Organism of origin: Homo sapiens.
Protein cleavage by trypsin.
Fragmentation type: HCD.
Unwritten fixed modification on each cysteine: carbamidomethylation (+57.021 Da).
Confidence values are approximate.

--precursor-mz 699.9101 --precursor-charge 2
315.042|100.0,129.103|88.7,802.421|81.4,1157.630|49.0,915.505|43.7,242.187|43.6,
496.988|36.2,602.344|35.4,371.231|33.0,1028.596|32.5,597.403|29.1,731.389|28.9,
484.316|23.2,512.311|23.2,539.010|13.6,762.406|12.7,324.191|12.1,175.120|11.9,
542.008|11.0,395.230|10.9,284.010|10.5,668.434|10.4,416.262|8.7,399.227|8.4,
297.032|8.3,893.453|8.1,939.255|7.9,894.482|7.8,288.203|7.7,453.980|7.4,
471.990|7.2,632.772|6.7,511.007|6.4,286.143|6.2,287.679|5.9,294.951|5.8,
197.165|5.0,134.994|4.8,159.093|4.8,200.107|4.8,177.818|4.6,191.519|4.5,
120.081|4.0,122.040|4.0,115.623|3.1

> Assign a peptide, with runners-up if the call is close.
LKELLAEWQLR (99%)

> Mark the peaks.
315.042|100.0 [?],129.103|88.7 [?],802.421|81.4 [y6],1157.630|49.0 [y9],915.505|43.7 [y7],242.187|43.6 [b2],
496.988|36.2 [?],602.344|35.4 [y4],371.231|33.0 [b3],1028.596|32.5 [y8],597.403|29.1 [b5],731.389|28.9 [y5],
484.316|23.2 [b4],512.311|23.2 [?],539.010|13.6 [?],762.406|12.7 [?],324.191|12.1 [?],175.120|11.9 [y1],
542.008|11.0 [?],395.230|10.9 [?],284.010|10.5 [?],668.434|10.4 [b6],416.262|8.7 [y3],399.227|8.4 [?],
297.032|8.3 [?],893.453|8.1 [?],939.255|7.9 [?],894.482|7.8 [?],288.203|7.7 [y2],453.980|7.4 [?],
471.990|7.2 [?],632.772|6.7 [?],511.007|6.4 [?],286.143|6.2 [?],287.679|5.9 [?],294.951|5.8 [?],
197.165|5.0 [?],134.994|4.8 [?],159.093|4.8 [W immonium],200.107|4.8 [?],177.818|4.6 [?],191.519|4.5 [?],
120.081|4.0 [?],122.040|4.0 [?],115.623|3.1 [?]

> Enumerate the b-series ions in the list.
b2, b3, b4, b5 and b6.

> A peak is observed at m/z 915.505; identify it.
m/z 915.505: y7, the last 7 residues (LAEWQLR), charge 1+.